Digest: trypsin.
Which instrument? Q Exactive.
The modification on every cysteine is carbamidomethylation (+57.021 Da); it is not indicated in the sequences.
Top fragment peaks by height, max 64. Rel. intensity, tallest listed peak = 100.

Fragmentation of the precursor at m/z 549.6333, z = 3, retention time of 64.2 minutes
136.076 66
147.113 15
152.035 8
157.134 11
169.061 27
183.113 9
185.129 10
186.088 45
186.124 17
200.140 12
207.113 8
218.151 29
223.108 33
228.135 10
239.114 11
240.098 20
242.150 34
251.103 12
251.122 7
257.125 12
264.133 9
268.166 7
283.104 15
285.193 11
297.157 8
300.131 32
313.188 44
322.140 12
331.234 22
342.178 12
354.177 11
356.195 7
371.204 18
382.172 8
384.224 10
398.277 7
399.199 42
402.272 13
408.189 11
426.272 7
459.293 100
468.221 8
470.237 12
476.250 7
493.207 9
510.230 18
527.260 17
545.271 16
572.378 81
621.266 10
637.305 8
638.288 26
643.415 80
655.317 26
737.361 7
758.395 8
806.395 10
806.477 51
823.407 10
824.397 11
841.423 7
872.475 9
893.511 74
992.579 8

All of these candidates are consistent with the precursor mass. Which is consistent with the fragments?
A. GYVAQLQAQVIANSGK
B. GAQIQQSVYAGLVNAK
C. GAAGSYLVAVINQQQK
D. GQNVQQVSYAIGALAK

D
Matches among the b and y ions: 2 for A, 3 for B, 2 for C and 16 for D.

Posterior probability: 99%
Interpreted peaks:
147.113	y1
218.151	y2
331.234	y3
402.272	y4
459.293	y5
572.378	y6
643.415	y7
806.477	y8
893.511	y9
992.579	y10
186.088	b2
300.131	b3
399.199	b4
527.260	b5
655.317	b6
841.423	b8
200.140	y2-H2O
169.061	b2-NH3
283.104	b3-NH3
382.172	b4-NH3
510.230	b5-NH3
637.305	b6-H2O
638.288	b6-NH3
737.361	b7-NH3
823.407	b8-H2O
824.397	b8-NH3
371.204	a4
157.134	internal AI-CO
185.129	internal AI
223.108	internal SY-CO
228.135	internal VQ
242.150	internal AIG
251.103	internal SY
257.125	internal QQ
313.188	internal AIGA
322.140	internal SYA
342.178	internal QNV
356.195	internal VQQ
470.237	internal QNVQ
136.076	imm(Y)